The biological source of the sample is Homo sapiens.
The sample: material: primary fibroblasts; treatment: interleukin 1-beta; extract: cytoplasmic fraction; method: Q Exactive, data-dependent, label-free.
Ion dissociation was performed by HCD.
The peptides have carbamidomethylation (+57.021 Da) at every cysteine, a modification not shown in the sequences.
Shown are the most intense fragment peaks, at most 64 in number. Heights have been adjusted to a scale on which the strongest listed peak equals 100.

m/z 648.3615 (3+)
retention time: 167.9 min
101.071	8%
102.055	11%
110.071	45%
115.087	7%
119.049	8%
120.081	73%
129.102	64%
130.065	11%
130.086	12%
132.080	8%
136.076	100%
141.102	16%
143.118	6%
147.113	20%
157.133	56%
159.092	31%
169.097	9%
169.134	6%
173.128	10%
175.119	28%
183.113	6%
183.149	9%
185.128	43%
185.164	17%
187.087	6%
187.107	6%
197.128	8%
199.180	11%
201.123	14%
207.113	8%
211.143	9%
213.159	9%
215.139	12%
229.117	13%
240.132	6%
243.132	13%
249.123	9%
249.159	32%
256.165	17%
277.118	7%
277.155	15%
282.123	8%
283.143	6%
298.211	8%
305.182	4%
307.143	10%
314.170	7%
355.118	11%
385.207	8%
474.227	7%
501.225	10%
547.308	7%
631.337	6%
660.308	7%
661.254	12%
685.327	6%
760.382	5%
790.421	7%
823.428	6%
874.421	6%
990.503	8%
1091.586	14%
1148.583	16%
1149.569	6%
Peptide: ALIAALELGTAEKDLESAK
Estimated confidence: 99%
Competing matches: none found
Theoretical neutral mass: 1942.0623 Da
Precursor mass error: +0.2 ppm
Share of listed intensity explained: 32%
Backbone bonds with an ion: 9 of 18
Source protein: Rap1 GTPase-GDP dissociation stimulator 1 (RAP1GDS1, P52306)
Observed mass: 1942.063 Da
Order not shown by the fragments: A1-L2, A4-E7, G9-T10, A11-E12, K13-D14, L15-E16, S17-A18
Matched peaks:
147.113  y1+
305.182  y3+
547.308  y5+
790.421  y7+
990.503  y9+
1148.583  y11+
631.337  y12++
823.428  y16++
185.128  b2+
298.211  b3+
129.102  y1-H2O+
130.086  y1-NH3+
201.123  y2-NH3+
157.133  a2+
256.165  int(IAA)
314.170  int(ALE)
385.207  int(AALE)
102.055  imm. E